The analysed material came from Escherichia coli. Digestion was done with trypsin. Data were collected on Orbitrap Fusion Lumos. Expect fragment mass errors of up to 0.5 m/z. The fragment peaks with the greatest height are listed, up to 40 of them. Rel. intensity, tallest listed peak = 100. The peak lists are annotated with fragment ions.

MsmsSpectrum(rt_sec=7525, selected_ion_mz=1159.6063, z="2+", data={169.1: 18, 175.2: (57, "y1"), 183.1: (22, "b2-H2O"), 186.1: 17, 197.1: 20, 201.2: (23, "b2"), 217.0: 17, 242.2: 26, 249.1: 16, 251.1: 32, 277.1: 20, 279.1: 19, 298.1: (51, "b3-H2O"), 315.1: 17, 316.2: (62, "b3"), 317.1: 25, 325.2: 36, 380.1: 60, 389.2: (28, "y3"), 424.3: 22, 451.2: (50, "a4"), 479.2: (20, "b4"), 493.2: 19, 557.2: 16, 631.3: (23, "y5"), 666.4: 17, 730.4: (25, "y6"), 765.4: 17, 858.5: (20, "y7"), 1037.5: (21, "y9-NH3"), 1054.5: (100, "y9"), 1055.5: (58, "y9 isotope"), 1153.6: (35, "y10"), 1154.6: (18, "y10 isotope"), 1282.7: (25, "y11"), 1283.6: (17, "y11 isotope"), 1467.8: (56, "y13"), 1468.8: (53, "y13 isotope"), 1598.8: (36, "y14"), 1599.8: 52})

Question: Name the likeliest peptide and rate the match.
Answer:
  VTDYLQMGQEVPVKVLEVDR - 0.99

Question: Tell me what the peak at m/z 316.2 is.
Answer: You are looking at b3 at m/z 316.2, which corresponds to the first 3 residues (VTD), charge 1+.

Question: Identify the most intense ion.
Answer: That peak, m/z 1054.5, is y9: the last 9 residues (PVKVLEVDR), charge 1+.